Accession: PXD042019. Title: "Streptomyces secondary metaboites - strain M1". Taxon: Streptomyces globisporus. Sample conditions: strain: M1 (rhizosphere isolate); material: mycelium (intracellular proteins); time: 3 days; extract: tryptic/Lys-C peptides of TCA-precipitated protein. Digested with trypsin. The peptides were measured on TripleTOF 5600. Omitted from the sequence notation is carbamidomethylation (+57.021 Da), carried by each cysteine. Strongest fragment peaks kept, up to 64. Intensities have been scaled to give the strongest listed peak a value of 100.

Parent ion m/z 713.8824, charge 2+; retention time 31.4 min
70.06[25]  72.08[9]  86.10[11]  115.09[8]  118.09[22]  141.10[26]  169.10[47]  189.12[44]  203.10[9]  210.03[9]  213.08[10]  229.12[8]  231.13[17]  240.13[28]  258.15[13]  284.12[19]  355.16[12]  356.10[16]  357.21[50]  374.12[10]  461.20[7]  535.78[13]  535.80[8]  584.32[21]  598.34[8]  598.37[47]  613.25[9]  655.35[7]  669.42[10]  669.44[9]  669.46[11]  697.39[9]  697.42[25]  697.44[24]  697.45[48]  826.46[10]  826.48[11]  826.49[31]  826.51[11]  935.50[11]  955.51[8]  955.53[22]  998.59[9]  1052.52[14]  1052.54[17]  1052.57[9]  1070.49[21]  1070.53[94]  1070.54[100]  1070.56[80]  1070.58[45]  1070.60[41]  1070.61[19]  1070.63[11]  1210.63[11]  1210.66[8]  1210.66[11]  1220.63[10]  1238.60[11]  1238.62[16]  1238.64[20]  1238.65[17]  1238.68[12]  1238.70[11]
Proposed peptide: TRNLLVEEDPAAV - very high
Modified residues: none; Formula: C61H103N17O22; Calculated monoisotopic mass: 1425.7464 Da; Intensity explained: 38%; Backbone bonds with an ion: 8 of 12; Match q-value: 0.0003; Organism: Streptomyces globisporus; Observed mass: 1425.750 Da
Ions assigned:
70.06[25] [imm(P)]  72.08[9] [imm(V)]  86.10[11] [imm(L/I)]  115.09[8] [?]  118.09[22] [y1]  141.10[26] [?]  169.10[47] [?]  189.12[44] [y2]  203.10[9] [?]  210.03[9] [?]  213.08[10] [?]  229.12[8] [?]  231.13[17] [?]  240.13[28] [PAA internal]  258.15[13] [?]  284.12[19] [DPA internal]  355.16[12] [DPAA internal]  356.10[16] [?]  357.21[50] [y4]  374.12[10] [?]  461.20[7] [?]  535.78[13] [b9 2+]  535.80[8] [?]  584.32[21] [b10 2+]  598.34[8] [?]  598.37[47] [b5]  613.25[9] [?]  655.35[7] [b12 2+]  669.42[10] [?]  669.44[9] [a6]  669.46[11] [?]  697.39[9] [?]  697.42[25] [?]  697.44[24] [b6]  697.45[48] [?]  826.46[10] [?]  826.48[11] [b7]  826.49[31] [?]  826.51[11] [?]  935.50[11] [?]  955.51[8] [b8]  955.53[22] [?]  998.59[9] [?]  1052.52[14] [?]  1052.54[17] [b9-H2O]  1052.57[9] [?]  1070.49[21] [?]  1070.53[94] [?]  1070.54[100] [b9]  1070.56[80] [?]  1070.58[45] [?]  1070.60[41] [?]  1070.61[19] [?]  1070.63[11] [?]  1210.63[11] [?]  1210.66[8] [?]  1210.66[11] [?]  1220.63[10] [b11-H2O]  1238.60[11] [?]  1238.62[16] [?]  1238.64[20] [b11]  1238.65[17] [?]  1238.68[12] [?]  1238.70[11] [?]